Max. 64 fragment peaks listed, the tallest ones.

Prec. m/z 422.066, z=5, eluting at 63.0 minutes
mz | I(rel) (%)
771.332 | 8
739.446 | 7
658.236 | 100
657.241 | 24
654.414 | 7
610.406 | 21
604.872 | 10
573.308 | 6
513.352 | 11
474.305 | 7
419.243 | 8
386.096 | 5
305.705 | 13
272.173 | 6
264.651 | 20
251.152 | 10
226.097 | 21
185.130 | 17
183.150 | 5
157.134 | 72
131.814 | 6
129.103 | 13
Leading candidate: LHPQPILVKEVIEPPKIR
Probability: 90%
Mods: none
Bonds covered: 8 of 17
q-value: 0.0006
Neutral mass: 2105.294 Da
Order taken from the database: L1-H2, P3-P5, K9-I12, P15-R18
Peak annotations: 610.406 y5 | 305.705 y5(2+) | 513.352 y4 | 251.152 b2 | 604.872 y10(2+) | 739.446 y6 | 474.305 y12(3+) | 654.414 y11(2+) | 573.308 b5

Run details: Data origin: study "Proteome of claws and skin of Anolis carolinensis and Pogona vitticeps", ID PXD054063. Species in the dataset: Anolis carolinensis and Pogona vitticeps. The study tests whether genes linked to claws (hair keratin homologs and epidermal differentiation complex genes EDYM1 and EDCCs) are expressed as proteins in lizard claws. Claws or claw-bearing toes and skin of the green anole and bearded dragon were compared by shotgun proteomics. Digestion protease: trypsin. Acquired on Orbitrap Exploris 480 with HCD.